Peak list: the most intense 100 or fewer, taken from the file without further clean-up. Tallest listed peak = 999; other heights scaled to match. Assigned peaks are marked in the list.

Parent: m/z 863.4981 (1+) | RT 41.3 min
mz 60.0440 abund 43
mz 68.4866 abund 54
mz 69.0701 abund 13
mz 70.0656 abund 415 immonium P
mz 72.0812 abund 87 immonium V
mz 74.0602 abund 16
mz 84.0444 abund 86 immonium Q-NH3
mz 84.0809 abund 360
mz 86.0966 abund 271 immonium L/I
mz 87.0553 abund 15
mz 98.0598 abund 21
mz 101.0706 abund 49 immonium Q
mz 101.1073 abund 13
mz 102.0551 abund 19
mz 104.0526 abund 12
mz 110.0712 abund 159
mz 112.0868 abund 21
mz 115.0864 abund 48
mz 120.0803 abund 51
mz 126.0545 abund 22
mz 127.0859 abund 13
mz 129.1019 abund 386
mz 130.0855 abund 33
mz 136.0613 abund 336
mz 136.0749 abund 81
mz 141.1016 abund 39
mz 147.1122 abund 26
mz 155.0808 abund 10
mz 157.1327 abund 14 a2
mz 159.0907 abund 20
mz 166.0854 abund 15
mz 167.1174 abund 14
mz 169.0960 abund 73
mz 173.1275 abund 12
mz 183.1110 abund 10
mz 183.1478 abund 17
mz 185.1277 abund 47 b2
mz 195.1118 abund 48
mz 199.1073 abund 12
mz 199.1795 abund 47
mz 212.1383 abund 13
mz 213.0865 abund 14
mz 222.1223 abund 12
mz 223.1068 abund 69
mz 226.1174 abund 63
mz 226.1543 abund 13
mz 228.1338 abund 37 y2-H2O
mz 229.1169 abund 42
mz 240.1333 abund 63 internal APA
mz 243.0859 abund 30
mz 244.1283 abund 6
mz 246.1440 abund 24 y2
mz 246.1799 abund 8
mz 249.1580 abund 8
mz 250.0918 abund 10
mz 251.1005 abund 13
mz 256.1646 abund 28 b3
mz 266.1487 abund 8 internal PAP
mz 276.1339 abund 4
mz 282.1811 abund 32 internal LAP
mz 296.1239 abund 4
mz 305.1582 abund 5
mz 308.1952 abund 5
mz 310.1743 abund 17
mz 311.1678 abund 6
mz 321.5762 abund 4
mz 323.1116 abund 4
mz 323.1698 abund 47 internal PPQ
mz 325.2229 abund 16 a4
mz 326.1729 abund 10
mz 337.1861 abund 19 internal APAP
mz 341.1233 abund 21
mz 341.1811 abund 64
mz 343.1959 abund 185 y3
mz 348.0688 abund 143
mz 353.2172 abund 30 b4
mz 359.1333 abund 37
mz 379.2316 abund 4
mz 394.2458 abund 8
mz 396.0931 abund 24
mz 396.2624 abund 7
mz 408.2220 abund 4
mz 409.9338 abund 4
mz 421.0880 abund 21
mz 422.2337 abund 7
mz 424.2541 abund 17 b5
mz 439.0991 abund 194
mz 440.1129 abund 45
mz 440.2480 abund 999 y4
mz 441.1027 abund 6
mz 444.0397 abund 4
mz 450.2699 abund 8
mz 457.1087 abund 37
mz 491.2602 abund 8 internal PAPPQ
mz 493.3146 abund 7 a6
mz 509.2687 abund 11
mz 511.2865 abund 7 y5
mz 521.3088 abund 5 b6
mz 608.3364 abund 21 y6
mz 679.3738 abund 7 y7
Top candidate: ALAPAPPQV
Chance of being right: 0.98
Modified residues: none; Calculated mass: 862.4913 Da; Mass error: -0.5 ppm; Explained intensity: 45%; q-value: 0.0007; Precursor neutral mass: 862.491 Da

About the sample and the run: Species of origin: Homo sapiens. Note that the peptides were measured with no protease digestion. Source instrument: Q Exactive.